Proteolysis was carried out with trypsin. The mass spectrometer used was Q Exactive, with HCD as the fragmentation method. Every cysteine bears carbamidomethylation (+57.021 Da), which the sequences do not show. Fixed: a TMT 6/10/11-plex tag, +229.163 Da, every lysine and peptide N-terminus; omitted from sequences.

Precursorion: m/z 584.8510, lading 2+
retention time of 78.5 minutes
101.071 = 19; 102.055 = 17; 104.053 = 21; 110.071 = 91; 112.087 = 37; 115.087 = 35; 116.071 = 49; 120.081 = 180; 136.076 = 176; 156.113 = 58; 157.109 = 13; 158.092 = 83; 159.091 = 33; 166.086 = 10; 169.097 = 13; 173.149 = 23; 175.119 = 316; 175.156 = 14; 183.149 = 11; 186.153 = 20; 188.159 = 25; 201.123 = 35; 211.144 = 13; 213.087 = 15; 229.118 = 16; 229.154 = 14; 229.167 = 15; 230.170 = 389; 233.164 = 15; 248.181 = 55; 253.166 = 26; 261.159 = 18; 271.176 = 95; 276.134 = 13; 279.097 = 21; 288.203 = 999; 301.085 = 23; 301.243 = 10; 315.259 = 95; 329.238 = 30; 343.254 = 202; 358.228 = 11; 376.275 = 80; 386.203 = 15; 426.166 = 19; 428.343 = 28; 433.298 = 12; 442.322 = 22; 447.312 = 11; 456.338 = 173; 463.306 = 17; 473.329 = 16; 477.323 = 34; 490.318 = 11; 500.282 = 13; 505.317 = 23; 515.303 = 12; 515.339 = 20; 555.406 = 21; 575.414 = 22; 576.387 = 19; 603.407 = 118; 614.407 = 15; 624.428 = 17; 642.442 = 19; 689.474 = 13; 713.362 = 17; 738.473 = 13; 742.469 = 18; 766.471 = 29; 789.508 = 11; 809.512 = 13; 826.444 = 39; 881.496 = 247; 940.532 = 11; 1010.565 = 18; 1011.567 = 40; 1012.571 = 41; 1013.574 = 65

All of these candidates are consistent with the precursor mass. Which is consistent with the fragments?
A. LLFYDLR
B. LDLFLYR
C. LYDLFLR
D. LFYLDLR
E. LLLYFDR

Answer: A

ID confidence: 0.85
Alternative assignments: LLFYDIR: 0.15
Annotation under the best match: 288.203 y2, 230.170 whole tag, 175.119 y1, 881.496 b5, 343.254 b1, 120.081 immonium F, 136.076 immonium Y, 456.338 b2, 603.407 b3, 315.259 a1, 271.176 y2-NH3, 158.092 y1-NH3, 826.444 y6, 112.087 immonium R-NH3, 201.123 internal DL-CO, 766.471 b4, 428.343 a2, 575.414 a3, 279.097 internal YD, 426.166 internal FYD, 261.159 internal LF, 713.362 y5, 229.118 internal DL, 386.203 y3-NH3, 233.164 internal LF-CO, 738.473 a4, 157.109 y1-H2O